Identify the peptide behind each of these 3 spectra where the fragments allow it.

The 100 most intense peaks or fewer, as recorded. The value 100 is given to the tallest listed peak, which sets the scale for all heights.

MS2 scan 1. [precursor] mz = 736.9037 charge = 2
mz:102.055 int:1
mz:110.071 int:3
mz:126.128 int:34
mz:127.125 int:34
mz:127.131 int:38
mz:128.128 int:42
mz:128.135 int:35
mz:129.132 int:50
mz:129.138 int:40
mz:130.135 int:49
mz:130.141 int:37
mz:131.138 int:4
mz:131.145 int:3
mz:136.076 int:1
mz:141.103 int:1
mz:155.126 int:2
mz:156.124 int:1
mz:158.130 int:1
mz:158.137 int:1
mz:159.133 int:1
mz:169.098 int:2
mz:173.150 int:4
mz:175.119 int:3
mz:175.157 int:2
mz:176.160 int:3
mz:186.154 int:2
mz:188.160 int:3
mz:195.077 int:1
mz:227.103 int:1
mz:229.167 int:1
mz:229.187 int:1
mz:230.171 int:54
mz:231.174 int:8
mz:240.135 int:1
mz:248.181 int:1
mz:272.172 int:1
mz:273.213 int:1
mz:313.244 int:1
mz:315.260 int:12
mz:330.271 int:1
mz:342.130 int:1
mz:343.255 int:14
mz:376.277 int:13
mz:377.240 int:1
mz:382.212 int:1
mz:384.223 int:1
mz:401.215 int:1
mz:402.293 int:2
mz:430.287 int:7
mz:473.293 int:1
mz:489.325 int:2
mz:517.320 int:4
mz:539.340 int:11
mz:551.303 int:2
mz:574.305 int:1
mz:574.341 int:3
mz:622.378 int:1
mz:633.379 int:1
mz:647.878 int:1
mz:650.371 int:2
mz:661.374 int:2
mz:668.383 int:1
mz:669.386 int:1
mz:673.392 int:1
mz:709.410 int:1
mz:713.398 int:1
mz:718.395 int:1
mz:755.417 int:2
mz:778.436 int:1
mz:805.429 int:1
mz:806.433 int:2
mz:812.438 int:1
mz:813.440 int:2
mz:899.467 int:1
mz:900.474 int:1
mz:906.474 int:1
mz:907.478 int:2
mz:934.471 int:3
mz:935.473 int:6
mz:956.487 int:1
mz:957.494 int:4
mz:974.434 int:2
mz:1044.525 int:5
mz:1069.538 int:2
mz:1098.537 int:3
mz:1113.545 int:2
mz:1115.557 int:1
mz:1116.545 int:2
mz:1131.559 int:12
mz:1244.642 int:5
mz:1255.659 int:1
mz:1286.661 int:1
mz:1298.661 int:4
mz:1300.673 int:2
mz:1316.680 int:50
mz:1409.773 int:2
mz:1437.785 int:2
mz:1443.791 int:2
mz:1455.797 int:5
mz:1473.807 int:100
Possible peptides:
1. [+229.1629]-LSSGSGSEYK[+229.1629] 99%
Molecular formula: C58[13C]8H107N13[15N]2O22
Calculated mass: 1471.7924 Da
Precursor error: +0.3 ppm
Share of listed intensity explained: 66%
Species: Homo sapiens
Neutral mass: 1471.793 Da
Peak labels: 102.06 is E immonium; 126.13 is tag reporter; 127.13 is tag reporter; 127.13 is tag reporter; 128.13 is tag reporter; 128.14 is tag reporter; 129.13 is tag reporter; 129.14 is tag reporter; 130.14 is tag reporter; 130.14 is tag reporter; 131.14 is tag reporter; 131.15 is tag reporter; 136.08 is Y immonium; 230.17 is intact tag; 231.17 is intact tag iso1; 315.26 is a1; 343.26 is b1; 376.28 is y1; 402.29 is a2; 430.29 is b2; 489.33 is a3; 517.32 is b3; 539.34 is y2; 574.34 is b4; 633.38 is a5; 650.37 is y3-H2O; 661.37 is b5; 668.38 is y3; 718.40 is b6; 755.42 is y4; 805.43 is b7; 812.44 is y5; 899.47 is y6; 906.47 is a8; 934.47 is b8; 956.49 is y7

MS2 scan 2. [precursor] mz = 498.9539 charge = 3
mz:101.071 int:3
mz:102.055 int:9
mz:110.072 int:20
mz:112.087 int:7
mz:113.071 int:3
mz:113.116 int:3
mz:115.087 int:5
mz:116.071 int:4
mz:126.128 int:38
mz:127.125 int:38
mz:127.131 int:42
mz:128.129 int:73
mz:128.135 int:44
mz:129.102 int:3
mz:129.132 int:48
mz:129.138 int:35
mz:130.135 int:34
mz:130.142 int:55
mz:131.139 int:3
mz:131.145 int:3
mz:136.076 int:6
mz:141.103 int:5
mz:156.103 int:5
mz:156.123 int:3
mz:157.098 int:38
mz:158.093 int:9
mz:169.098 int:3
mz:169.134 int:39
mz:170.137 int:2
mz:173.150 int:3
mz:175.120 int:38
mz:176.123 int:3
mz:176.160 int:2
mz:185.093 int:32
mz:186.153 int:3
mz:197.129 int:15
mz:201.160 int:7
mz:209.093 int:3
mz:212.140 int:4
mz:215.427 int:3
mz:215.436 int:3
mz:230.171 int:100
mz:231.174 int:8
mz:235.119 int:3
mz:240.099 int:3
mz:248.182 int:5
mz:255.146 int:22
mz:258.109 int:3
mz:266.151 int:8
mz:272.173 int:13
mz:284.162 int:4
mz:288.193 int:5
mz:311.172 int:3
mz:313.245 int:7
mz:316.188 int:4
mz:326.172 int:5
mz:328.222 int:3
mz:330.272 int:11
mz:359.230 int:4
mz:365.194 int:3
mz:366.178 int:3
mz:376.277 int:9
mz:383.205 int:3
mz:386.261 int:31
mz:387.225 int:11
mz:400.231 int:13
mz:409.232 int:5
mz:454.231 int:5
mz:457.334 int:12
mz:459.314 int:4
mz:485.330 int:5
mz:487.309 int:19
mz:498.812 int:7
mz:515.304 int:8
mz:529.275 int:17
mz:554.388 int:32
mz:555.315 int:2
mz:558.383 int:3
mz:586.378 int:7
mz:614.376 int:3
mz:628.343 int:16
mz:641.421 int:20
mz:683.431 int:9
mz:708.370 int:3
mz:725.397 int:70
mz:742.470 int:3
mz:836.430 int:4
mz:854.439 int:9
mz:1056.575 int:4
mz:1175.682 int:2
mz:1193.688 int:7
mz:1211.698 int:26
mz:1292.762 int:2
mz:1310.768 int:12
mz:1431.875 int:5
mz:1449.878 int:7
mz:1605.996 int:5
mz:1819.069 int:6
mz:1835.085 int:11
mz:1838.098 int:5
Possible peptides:
1. SPVK[+229.1629]EPVEQPR 99%
Molecular formula: C63[13C]4H112N17[15N]O20
Calculated mass: 1493.8405 Da
Precursor error: -0.4 ppm
Share of listed intensity explained: 80%
Species: Homo sapiens
Neutral mass: 1493.840 Da
Peak labels: 101.07 is Q immonium; 102.06 is E immonium; 112.09 is R-NH3 immonium; 126.13 is tag reporter; 127.13 is tag reporter; 127.13 is tag reporter; 128.13 is tag reporter; 128.14 is tag reporter; 129.13 is tag reporter; 129.14 is tag reporter; 130.14 is tag reporter; 130.14 is tag reporter; 131.14 is tag reporter; 131.15 is tag reporter; 157.10 is a2; 158.09 is y1-NH3; 169.13 is internal-PV-CO; 170.14 is internal-PV-CO iso1; 175.12 is y1; 176.12 is y1 iso1; 185.09 is b2; 197.13 is internal-PV; 230.17 is intact tag; 231.17 is intact tag iso1; 240.10 is internal-EQ-H2O; 255.15 is y2-NH3; 258.11 is internal-EQ; 266.15 is b3-H2O; 272.17 is y2; 284.16 is b3; 326.17 is internal-EPV; 383.21 is y3-NH3; 400.23 is y3; 454.23 is internal-PVEQ; 457.33 is internal-VK[+229.1629]; 459.31 is internal-K[+229.1629]E-CO; 487.31 is internal-K[+229.1629]E; 529.28 is y4; 554.39 is internal-PVK[+229.1629]; 586.38 is internal-VK[+229.1629]E; 628.34 is y5; 641.42 is b4; 683.43 is internal-PVK[+229.1629]E; 708.37 is y6-NH3; 725.40 is y6; 836.43 is y7-H2O; 854.44 is y7; 1193.69 is y8-H2O; 1211.70 is y8; 1292.76 is y9-H2O; 1310.77 is y9

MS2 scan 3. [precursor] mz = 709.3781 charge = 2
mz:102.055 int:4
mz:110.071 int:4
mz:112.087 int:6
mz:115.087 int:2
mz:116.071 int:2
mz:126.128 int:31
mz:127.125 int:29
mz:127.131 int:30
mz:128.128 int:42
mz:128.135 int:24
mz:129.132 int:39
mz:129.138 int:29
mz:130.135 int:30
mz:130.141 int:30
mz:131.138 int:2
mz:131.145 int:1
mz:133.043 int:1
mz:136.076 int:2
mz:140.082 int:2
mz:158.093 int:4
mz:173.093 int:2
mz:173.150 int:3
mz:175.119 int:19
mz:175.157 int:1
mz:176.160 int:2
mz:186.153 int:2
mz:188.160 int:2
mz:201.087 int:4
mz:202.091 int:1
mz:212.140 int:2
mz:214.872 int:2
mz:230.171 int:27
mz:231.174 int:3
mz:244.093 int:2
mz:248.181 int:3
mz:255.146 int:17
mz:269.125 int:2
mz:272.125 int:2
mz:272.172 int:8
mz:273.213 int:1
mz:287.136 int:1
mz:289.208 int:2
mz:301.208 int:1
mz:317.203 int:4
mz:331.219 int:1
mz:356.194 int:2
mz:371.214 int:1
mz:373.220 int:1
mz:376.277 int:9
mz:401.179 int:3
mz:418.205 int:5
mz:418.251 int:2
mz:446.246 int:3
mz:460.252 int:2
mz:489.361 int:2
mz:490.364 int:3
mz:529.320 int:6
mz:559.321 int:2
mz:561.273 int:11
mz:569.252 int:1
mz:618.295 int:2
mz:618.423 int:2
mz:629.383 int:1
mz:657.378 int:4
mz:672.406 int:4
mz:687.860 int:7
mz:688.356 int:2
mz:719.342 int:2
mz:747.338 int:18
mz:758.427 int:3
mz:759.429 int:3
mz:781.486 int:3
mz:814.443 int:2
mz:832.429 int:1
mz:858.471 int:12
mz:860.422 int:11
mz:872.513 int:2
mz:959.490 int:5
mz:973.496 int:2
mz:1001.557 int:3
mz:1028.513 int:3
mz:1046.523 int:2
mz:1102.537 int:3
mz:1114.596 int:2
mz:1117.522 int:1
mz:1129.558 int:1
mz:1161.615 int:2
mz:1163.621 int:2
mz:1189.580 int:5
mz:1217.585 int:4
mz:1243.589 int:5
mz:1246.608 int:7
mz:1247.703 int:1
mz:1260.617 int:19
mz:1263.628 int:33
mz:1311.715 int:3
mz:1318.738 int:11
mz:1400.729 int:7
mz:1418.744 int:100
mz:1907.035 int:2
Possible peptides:
1. [+229.1629]-AK[+100.0160]QTLENER 40%
2. something else 60%
Neutral mass: 1416.742 Da
Peak labels: 102.06 is E immonium; 112.09 is R-NH3 immonium; 126.13 is tag reporter; 127.13 is tag reporter; 127.13 is tag reporter; 128.13 is tag reporter; 128.14 is tag reporter; 129.13 is tag reporter; 129.14 is tag reporter; 130.14 is tag reporter; 130.14 is tag reporter; 131.14 is tag reporter; 131.15 is tag reporter; 158.09 is y1-NH3; 175.12 is y1; 230.17 is intact tag; 231.17 is intact tag iso1; 273.21 is a1; 287.14 is y2-NH3; 301.21 is b1; 401.18 is y3-NH3; 418.21 is y3; 529.32 is b2; 629.38 is a3; 657.38 is b3; 758.43 is b4; 1114.60 is b7

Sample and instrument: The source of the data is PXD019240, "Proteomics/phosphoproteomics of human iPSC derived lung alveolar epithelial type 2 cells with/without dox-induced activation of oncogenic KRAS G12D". The biological material was derived from Homo sapiens. Digestion protease: trypsin. The instrument in this experiment was Q Exactive HF-X. Charge deconvolution was applied to those fragments whose charge was readable.